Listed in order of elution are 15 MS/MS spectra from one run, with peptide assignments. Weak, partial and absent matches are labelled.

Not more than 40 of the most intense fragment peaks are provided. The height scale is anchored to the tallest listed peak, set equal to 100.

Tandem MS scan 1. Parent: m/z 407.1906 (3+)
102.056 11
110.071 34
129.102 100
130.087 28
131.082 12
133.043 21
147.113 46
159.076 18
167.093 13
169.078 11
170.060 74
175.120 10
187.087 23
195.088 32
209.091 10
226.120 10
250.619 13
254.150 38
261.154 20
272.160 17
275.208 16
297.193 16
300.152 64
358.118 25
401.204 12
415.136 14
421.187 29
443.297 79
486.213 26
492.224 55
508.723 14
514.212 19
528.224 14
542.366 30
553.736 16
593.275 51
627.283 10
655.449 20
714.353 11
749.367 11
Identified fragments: y(1) +K at 147.113 | y(2) +N at 261.154 | y(2)^2+ at 131.082 | y(3) +C[+57.0215] at 421.187 | y(4) +A at 492.224 | y(5) +T at 593.275 | y(7) +GV at 749.367 | y(10)^2+ +GH[+15.9949]M[+15.9949] at 553.736 | b(5) at 528.224 | b(6) +V at 627.283 | y(1)-18 at 129.102 | y(1)-17 at 130.087 | int VTA-18 at 254.150 | int VTA at 272.160 | int GH[+15.9949]M[+15.9949] at 358.118 | int GH[+15.9949]M[+15.9949]G at 415.136 | imm(H) at 110.071 | imm(C(cam)) at 133.043
Sequences that fit:
1) IGH[+15.9949]M[+15.9949]GVTAC[+57.0215]NK [0.75]
2) other [0.25]

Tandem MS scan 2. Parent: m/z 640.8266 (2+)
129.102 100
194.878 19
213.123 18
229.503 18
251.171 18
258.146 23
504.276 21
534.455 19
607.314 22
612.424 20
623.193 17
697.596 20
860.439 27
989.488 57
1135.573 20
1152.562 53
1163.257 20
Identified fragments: y(4) at 504.276 | y(7) +Q[+0.9840]QV at 860.439 | y(8) +E at 989.488 | y(9) +Y at 1152.562 | y(1)-18 at 129.102 | y(2)-17 at 258.146
Sequences that fit:
1) KYEQ[+0.9840]QVTQQK [0.60]
2) KYEQQ[+0.9840]VTQQK [0.30]
3) other [0.10]

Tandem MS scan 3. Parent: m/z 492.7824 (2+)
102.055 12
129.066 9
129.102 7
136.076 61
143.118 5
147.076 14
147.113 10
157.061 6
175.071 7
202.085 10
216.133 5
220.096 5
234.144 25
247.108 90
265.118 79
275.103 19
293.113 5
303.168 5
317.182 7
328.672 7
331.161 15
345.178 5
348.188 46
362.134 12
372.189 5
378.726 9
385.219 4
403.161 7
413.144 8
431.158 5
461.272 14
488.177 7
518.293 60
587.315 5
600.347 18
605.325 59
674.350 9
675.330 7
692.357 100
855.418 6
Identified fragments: y(6) at 600.347 | y(7)^2+ +R at 378.726 | b(3) +VER at 385.219 | imm(E) at 102.055
Sequences that fit:
1) VERPIASGR [0.50]
2) other [0.50]

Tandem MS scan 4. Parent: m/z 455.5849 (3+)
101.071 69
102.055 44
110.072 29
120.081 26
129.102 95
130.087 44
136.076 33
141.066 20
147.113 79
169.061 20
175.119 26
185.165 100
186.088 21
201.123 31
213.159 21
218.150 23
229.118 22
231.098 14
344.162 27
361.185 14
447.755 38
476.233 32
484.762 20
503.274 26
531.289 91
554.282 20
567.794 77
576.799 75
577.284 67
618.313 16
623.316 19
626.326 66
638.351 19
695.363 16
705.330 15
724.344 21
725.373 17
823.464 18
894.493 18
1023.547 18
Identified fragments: y(1) +K at 147.113 | y(2) +A at 218.150 | y(5) +KEY at 638.351 | y(6) +K[+57.0215] at 823.464 | y(7) +A at 894.493 | y(7)^2+ at 447.755 | y(8) +E at 1023.547 | y(9)^2+ +E at 576.799 | y(10)^2+ +V at 626.326 | b(2) +LV at 213.159 | y(1)-18 at 129.102 | y(1)-17 at 130.087 | y(2)-17 at 201.123 | y(8)-18^2+ at 503.274 | y(9)-18^2+ at 567.794 | a(2) at 185.165 | int VE at 229.118 | imm(E) at 102.055 | imm(Y) at 136.076
Sequences that fit:
1) LVEEAK[+57.0215]KEYAK [0.55]
2) LVEEAKK[+57.0215]EYAK [0.15]
3) other [0.30]

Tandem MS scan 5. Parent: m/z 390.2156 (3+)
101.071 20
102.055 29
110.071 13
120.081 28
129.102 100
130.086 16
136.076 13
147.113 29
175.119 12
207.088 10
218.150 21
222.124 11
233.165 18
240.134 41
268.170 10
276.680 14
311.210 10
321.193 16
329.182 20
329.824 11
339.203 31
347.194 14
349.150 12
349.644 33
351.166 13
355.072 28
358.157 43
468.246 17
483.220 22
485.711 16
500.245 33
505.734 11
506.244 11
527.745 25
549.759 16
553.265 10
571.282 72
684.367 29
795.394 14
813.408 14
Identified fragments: y(1) +K at 147.113 | y(2) +A at 218.150 | y(3) +E at 347.194 | y(4) +H[+15.9949] at 500.245 | y(5) +A at 571.282 | y(6) +L at 684.367 | y(7) +E at 813.408 | y(1)-18 at 129.102 | y(1)-17 at 130.086 | y(3)-18 at 329.182 | y(4)-17 at 483.220 | y(7)-18 at 795.394 | b(2)-17 at 240.134 | b(2)-18^2+ at 120.081 | b(3)-17 at 339.203 | b(4)-17 at 468.246 | a(1) at 101.071 | imm(E) at 102.055 | imm(H) at 110.071
Sequences that fit:
1) QKVELAH[+15.9949]EAK [0.90]
Mods: oxidation on H7; Elemental formula: C50H85N15O17; Order taken from the database: Q1-V3

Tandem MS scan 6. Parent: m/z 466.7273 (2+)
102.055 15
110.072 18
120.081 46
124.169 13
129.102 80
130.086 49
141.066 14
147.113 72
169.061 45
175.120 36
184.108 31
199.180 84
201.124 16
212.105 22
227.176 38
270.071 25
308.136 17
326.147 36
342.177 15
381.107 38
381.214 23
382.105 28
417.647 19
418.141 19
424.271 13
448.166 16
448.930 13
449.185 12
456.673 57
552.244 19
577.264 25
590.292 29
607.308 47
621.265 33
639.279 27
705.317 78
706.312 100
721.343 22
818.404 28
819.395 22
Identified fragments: y(1) +K at 147.113 | y(3) +SF at 381.214 | y(5) +PE at 607.308 | y(6) +N at 721.343 | b(2) +QT[-18.0106] at 212.105 | b(3) +N at 326.147 | b(5) +PE at 552.244 | b(6) +S at 639.279 | y(1)-18 at 129.102 | y(1)-17 at 130.086 | y(5)-17 at 590.292 | b(3)-18 at 308.136 | b(6)-18 at 621.265 | a(2) at 184.108 | imm(E) at 102.055 | imm(F) at 120.081
Sequences that fit:
1) QT[-18.0106]NPESFK [0.90]
Mods: dehydration on T2; Elemental formula: C41H61N11O14; Order taken from the database: Q1-T2, P4-E5

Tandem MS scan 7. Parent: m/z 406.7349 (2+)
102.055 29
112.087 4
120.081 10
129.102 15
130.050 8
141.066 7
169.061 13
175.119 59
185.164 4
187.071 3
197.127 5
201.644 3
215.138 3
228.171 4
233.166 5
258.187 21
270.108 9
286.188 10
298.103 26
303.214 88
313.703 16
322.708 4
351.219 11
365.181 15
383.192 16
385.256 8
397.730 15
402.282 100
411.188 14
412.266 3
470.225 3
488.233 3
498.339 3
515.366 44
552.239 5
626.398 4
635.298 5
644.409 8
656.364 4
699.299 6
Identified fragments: none made
Sequences that fit: no confident match

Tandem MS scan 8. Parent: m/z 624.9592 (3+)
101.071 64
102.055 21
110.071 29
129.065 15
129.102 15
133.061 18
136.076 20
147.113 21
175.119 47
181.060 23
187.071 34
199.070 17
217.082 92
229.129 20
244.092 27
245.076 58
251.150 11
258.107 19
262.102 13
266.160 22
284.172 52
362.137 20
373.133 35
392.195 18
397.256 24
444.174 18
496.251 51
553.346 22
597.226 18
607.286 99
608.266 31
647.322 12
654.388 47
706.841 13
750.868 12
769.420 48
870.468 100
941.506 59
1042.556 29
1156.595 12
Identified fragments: y(1) +K at 147.113 | y(2) +H at 284.172 | y(3) +I at 397.256 | y(5) +GV at 553.346 | y(6) +T at 654.388 | y(7) +D at 769.420 | y(8) +T at 870.468 | y(9) +A at 941.506 | y(10) +T at 1042.556 | y(11) +N at 1156.595 | y(15)^2+ at 750.868 | b(2) +DQ[+0.9840] at 245.076 | b(3) +Q at 373.133 | b(4) +A at 444.174 | y(1)-18 at 129.102 | y(2)-18 at 266.160 | y(14)-17^2+ at 706.841 | a(2) at 217.082 | int AG at 129.065 | int GE at 187.071 | int IH at 251.150 | int Q[+0.9840]Q at 258.107 | imm(Q) at 101.071 | imm(E) at 102.055 | imm(H) at 110.071
Sequences that fit:
1) DQ[+0.9840]QAGESNTATDTGVIHK [0.80]
2) DQQ[+0.9840]AGESNTATDTGVIHK [0.15]

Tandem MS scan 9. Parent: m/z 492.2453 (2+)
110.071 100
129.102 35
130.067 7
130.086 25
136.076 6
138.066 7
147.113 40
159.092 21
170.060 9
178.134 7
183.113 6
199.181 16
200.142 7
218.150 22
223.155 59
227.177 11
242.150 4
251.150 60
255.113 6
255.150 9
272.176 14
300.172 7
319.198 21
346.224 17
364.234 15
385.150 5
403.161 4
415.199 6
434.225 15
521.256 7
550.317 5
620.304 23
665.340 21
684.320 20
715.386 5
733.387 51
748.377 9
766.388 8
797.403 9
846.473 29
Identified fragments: y(1) +K at 147.113 | y(2) +A at 218.150 | y(4) +TN[+0.9840] at 434.225 | y(5) +S at 521.256 | y(6) +Y at 684.320 | y(7) +L at 797.403 | b(2) +WL at 300.172 | y(1)-18 at 129.102 | y(1)-17 at 130.086 | a(2) at 272.176 | imm(Y) at 136.076 | imm(W) at 159.092
Sequences that fit:
1) WLYSTN[+0.9840]AK [0.98]
Mods: deamidation on N6; Elemental formula: C46H66N10O14; Order taken from the database: T5-N6

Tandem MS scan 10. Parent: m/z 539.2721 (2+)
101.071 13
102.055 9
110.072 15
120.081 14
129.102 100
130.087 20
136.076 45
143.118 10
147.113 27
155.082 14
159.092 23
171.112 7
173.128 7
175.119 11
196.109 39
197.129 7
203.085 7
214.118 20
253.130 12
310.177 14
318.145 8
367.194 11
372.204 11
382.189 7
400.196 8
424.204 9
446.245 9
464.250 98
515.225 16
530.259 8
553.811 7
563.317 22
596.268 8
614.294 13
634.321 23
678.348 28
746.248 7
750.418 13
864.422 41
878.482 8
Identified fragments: y(1) +K at 147.113 | y(2) +Y at 310.177 | y(3) +G at 367.194 | y(4) +P at 464.250 | y(5) +V at 563.317 | y(6) +D at 678.348 | y(7) +W at 864.422 | b(2) +[+27.9949]-GK at 214.118 | b(3) +W at 400.196 | b(4) +D at 515.225 | b(5) +V at 614.294 | y(1)-18 at 129.102 | y(1)-17 at 130.087 | y(7)-17^2+ at 424.204 | b(2)-18 at 196.109 | b(3)-18 at 382.189 | a(3) at 372.204 | precursor-18^2+ at 530.259 | int PG at 155.082 | int VP at 197.129 | int PGY at 318.145 | imm(Y) at 136.076 | imm(W) at 159.092
Sequences that fit:
1) [+27.9949]-GKWDVPGYK [0.90]
Mods: formylation on the N-terminus; Elemental formula: C51H72N12O14; Order taken from the database: G1-K2

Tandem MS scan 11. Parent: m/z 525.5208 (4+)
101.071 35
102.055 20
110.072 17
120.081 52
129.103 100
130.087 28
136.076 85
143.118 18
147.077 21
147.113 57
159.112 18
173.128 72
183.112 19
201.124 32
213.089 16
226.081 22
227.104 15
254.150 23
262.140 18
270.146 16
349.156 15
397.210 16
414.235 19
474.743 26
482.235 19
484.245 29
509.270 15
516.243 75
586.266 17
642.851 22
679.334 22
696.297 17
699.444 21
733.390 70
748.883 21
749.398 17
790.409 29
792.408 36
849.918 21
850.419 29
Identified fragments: y(1) +K at 147.113 | y(2) +D at 262.140 | y(6) at 699.444 | y(10)^2+ at 642.851 | y(12)^2+ +PD at 748.883 | y(13)^2+ +S at 792.408 | y(14)^2+ +D at 849.918 | b(2) +LS at 201.124 | y(1)-18 at 129.103 | y(1)-17 at 130.087 | b(2)-18 at 183.112 | b(3)-18 at 270.146 | a(2) at 173.128 | int DYLH[+57.0215] at 586.266 | imm(H) at 110.072 | imm(Y) at 136.076 | y(14)^2+ 13C at 850.419
Sequences that fit:
1) LSSLDSPDYLH[+57.0215]DPVKIDK [0.25]
2) LSSLDSPDYLHD[+57.0215]PVKIDK [0.10]
3) other [0.65]

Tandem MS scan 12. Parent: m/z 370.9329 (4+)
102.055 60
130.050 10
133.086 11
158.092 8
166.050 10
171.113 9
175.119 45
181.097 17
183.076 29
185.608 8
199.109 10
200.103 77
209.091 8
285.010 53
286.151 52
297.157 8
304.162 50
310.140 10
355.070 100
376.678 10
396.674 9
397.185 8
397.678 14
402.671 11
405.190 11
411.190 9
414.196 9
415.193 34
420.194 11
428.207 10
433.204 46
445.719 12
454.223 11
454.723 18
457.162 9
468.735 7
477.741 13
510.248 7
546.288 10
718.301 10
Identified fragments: none made
Sequences that fit: unknown

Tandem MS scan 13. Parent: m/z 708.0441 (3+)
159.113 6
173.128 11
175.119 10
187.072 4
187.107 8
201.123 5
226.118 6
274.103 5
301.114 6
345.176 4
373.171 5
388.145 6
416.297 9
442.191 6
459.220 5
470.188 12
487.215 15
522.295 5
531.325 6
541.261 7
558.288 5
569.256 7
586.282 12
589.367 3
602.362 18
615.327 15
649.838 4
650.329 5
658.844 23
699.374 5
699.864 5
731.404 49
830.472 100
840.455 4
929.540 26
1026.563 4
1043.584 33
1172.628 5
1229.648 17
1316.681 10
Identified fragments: y(1) +R at 175.119 | y(5) at 589.367 | b(2) +SI at 201.123 | a(2) at 173.128
Sequences that fit:
1) SIATNTGTK[+57.0215]DLQM[+15.9949]VSLTLR [0.25]
2) SIATNTGTKD[+57.0215]LQM[+15.9949]VSLTLR [0.05]
3) other [0.70]

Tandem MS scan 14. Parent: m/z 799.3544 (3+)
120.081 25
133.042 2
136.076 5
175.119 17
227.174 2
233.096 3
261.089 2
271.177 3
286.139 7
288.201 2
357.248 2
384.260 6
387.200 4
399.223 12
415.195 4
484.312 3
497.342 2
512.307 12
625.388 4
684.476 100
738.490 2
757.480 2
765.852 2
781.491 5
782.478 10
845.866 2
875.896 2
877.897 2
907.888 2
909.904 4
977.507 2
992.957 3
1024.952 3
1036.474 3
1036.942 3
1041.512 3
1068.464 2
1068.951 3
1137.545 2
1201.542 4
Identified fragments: none made
Sequences that fit: no reliable match

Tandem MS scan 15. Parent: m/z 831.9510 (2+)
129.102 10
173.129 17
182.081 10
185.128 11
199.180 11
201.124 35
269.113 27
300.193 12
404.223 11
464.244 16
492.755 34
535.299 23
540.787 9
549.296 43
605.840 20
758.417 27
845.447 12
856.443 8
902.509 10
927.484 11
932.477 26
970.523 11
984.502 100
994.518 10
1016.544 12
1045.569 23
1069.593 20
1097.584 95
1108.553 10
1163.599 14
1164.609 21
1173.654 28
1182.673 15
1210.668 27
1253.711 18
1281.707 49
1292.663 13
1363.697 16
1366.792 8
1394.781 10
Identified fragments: y(1) +Y at 182.081 | y(2) +S at 269.113 | b(8) at 856.443 | b(9) +A at 927.484 | b(9)^2+ at 464.244 | b(10) +G at 984.502 | b(10)^2+ at 492.755 | b(11) +I at 1097.584 | b(11)^2+ at 549.296 | b(12) +L at 1210.668 | b(12)^2+ at 605.840 | b(13) +A at 1281.707 | b(14) +L at 1394.781 | b(11)-17^2+ at 540.787 | a(11) at 1069.593 | a(12) at 1182.673 | a(13) at 1253.711 | a(14) at 1366.792 | int LS-28 at 173.129 | int LA at 185.128 | int LS at 201.124
Sequences that fit:
1) RGPFLGNNAGILALSY [0.99]
Mods: none; Elemental formula: C76H119N21O21; Order taken from the database: R1-N8

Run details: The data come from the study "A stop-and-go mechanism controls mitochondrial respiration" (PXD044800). Organism(s): Saccharomyces cerevisiae. Sample details: material: mitochondria. Peptides were generated by digestion with trypsin. For these measurements the instrument was Orbitrap Exploris 480.